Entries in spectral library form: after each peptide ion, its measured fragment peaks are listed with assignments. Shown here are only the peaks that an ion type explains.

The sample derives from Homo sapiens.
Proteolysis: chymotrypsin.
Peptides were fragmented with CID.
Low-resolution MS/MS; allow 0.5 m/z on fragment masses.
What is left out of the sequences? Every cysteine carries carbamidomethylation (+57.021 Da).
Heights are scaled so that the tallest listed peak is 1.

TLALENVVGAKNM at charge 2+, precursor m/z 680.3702
productMz 264.11 | rel 0.172 | annotation y2
productMz 392.22 | rel 0.369 | annotation y3
productMz 393.28 | rel 0.105 | annotation y3 isotope
productMz 463.26 | rel 0.097 | annotation y4
productMz 510.21 | rel 0.099 | annotation b5-H2O
productMz 520.23 | rel 0.404 | annotation y5
productMz 521.28 | rel 0.121 | annotation y5 isotope
productMz 528.31 | rel 0.101 | annotation b5
productMz 619.37 | rel 0.405 | annotation y6
productMz 620.37 | rel 0.194 | annotation y6 isotope
productMz 671.74 | rel 1.000 | annotation precursor-H2O++
productMz 724.37 | rel 0.132 | annotation b7-NH3
productMz 741.34 | rel 0.519 | annotation b7
productMz 742.41 | rel 0.154 | annotation b7 isotope
productMz 823.47 | rel 0.127 | annotation b8-NH3
productMz 840.50 | rel 0.235 | annotation b8
productMz 841.50 | rel 0.152 | annotation b8 isotope
productMz 897.43 | rel 0.096 | annotation b9
productMz 951.54 | rel 0.227 | annotation b10-NH3
productMz 968.51 | rel 0.440 | annotation b10
productMz 969.51 | rel 0.319 | annotation b10 isotope
productMz 1096.60 | rel 0.330 | annotation b11
productMz 1145.57 | rel 0.114 | annotation y11
Chance of being right: 0.99

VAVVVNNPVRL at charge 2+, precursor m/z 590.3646
productMz 484.34 | rel 0.134 | annotation y4
productMz 524.89 | rel 0.878 | annotation b10++
productMz 581.16 | rel 1.000 | annotation precursor-H2O++
productMz 712.41 | rel 0.238 | annotation y6
productMz 811.52 | rel 0.210 | annotation y7
Chance of being right: 0.95

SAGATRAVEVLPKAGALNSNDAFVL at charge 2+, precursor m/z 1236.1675
productMz 714.39 | rel 0.080 | annotation b8
productMz 815.50 | rel 0.050 | annotation a9
productMz 843.45 | rel 0.241 | annotation b9
productMz 844.45 | rel 0.080 | annotation b9 isotope
productMz 942.53 | rel 0.317 | annotation b10
productMz 943.50 | rel 0.141 | annotation b10 isotope
productMz 1012.25 | rel 0.411 | annotation b21++
productMz 1027.53 | rel 0.156 | annotation a11
productMz 1042.69 | rel 0.077 | annotation y20++
productMz 1055.60 | rel 1.000 | annotation b11
productMz 1056.63 | rel 0.532 | annotation b11 isotope
productMz 1121.28 | rel 0.139 | annotation b23++
productMz 1170.88 | rel 0.242 | annotation b24++
productMz 1280.72 | rel 0.137 | annotation b13
productMz 1281.65 | rel 0.103 | annotation b13 isotope
productMz 1351.79 | rel 0.112 | annotation b14
productMz 1352.75 | rel 0.112 | annotation b14 isotope
productMz 1398.78 | rel 0.105 | annotation y14-H2O
productMz 1399.71 | rel 0.116 | annotation y14-NH3
productMz 1400.73 | rel 0.065 | annotation y14-NH3 isotope
productMz 1416.74 | rel 0.307 | annotation y14
productMz 1417.74 | rel 0.251 | annotation y14 isotope
productMz 1479.85 | rel 0.056 | annotation b16
productMz 1480.82 | rel 0.051 | annotation b16 isotope
productMz 1529.83 | rel 0.091 | annotation y15
productMz 1530.85 | rel 0.074 | annotation y15 isotope
productMz 1575.78 | rel 0.321 | annotation b17-NH3
productMz 1576.73 | rel 0.301 | annotation b17-NH3 isotope
productMz 1628.89 | rel 0.054 | annotation y16
Chance of being right: 0.99

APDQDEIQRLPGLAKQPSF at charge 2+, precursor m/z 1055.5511
productMz 881.34 | rel 1.000 | annotation b16++
productMz 914.28 | rel 0.255 | annotation y16++
productMz 944.54 | rel 0.429 | annotation y9
productMz 945.56 | rel 0.173 | annotation y9 isotope
productMz 971.78 | rel 0.385 | annotation y17++
productMz 1035.51 | rel 0.120 | annotation b9-H2O
productMz 1046.84 | rel 0.156 | annotation precursor-H2O++
productMz 1166.60 | rel 0.352 | annotation b10
productMz 1167.60 | rel 0.302 | annotation b10 isotope
productMz 1213.71 | rel 0.116 | annotation y11
productMz 1214.74 | rel 0.084 | annotation y11 isotope
productMz 1433.71 | rel 0.149 | annotation b13
productMz 1434.68 | rel 0.139 | annotation b13 isotope
productMz 1504.77 | rel 0.086 | annotation b14
productMz 1505.75 | rel 0.088 | annotation b14 isotope
productMz 1632.83 | rel 0.121 | annotation b15
productMz 1633.86 | rel 0.105 | annotation b15 isotope
Chance of being right: 0.99

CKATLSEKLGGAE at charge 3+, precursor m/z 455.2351
productMz 148.09 | rel 0.087 | annotation y1
productMz 219.12 | rel 0.031 | annotation y2
productMz 331.33 | rel 0.066 | annotation b6++
productMz 333.21 | rel 0.020 | annotation y4
productMz 386.90 | rel 0.122 | annotation b7-H2O++ or y8-H2O++
productMz 395.85 | rel 0.370 | annotation y8++ or b7++
productMz 443.40 | rel 0.250 | annotation y9-H2O++
productMz 446.12 | rel 0.281 | annotation y5
productMz 449.31 | rel 0.232 | annotation precursor-H2O+++
productMz 461.26 | rel 0.036 | annotation b4
productMz 516.47 | rel 0.080 | annotation b9++
productMz 544.94 | rel 0.103 | annotation b10++
productMz 573.42 | rel 0.103 | annotation b11++
productMz 574.35 | rel 0.318 | annotation y6 or b5
productMz 600.07 | rel 0.149 | annotation b12-H2O++
productMz 609.04 | rel 1.000 | annotation b12++
productMz 643.33 | rel 0.043 | annotation b6-H2O
productMz 644.37 | rel 0.014 | annotation b6-H2O isotope
productMz 661.34 | rel 0.031 | annotation b6
productMz 703.36 | rel 0.113 | annotation y7
productMz 704.37 | rel 0.027 | annotation y7 isotope
productMz 790.42 | rel 0.154 | annotation y8 or b7
Chance of being right: 0.99